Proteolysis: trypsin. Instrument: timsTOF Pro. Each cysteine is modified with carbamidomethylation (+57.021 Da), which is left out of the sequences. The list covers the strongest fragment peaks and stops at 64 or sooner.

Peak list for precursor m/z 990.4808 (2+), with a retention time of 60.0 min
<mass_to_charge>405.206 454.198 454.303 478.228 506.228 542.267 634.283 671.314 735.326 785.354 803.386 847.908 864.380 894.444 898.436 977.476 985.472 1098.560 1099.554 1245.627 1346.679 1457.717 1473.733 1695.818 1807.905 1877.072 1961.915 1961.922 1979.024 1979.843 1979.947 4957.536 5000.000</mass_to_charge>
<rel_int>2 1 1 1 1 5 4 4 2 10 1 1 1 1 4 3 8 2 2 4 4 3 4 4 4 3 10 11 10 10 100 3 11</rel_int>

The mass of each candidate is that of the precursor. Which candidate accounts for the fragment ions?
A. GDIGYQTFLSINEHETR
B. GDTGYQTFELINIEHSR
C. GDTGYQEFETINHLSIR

A

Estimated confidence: high
Peak identities: y3 at 405.206; y4 at 542.267; y5 at 671.314; y6 at 785.354; y7 at 898.436; y8 at 985.472; y9 at 1098.560; y10 at 1245.627; y11 at 1346.679; y14^2 at 847.908; y15 at 1807.905; b5 at 506.228; b6 at 634.283; b7 at 735.326; y12-NH3 at 1457.717; b8-H2O at 864.380; b9-H2O at 977.476; a5 at 478.228; precursor at 1979.947; y9+i at 1099.554